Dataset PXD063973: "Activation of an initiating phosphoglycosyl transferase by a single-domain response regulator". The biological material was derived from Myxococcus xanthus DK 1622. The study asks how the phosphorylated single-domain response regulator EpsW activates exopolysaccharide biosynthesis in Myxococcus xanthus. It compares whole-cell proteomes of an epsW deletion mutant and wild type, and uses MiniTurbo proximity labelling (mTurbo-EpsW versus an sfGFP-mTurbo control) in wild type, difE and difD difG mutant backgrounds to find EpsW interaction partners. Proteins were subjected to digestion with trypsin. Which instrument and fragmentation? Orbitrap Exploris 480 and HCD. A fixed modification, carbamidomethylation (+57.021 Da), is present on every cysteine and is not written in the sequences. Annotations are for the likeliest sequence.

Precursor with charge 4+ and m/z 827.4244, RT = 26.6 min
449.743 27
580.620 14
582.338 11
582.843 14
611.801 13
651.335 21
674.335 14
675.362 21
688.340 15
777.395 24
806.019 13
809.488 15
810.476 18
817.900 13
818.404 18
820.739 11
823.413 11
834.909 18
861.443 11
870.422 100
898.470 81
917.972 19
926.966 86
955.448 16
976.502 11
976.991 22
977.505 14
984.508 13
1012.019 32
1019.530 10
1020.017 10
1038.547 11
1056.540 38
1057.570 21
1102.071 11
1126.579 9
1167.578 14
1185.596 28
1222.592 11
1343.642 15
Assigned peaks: 449.743 = y7²⁺; 580.620 = b16³⁺; 651.335 = b18³⁺; 688.340 = y5; 777.395 = b14²⁺; 834.909 = b15²⁺; 870.422 = b16²⁺; 898.470 = y7; 917.972 = b17-H2O²⁺; 926.966 = b17²⁺; 976.502 = b18²⁺; 1012.019 = b19²⁺; 1038.547 = y9-H2O; 1056.540 = y9; 1167.578 = y10-H2O; 1185.596 = y10; 1343.642 = b12
Sequence: TLANQEHHPESVPIN(deam)ALVAVEGTPLQEQQR (prob. 0.85)
PTMs: deamidation on N15 | Precursor error: +1.3 ppm | Explained intensity: 63% | Bonds covered: 11 of 29 | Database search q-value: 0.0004 | Observed mass: 3305.668 Da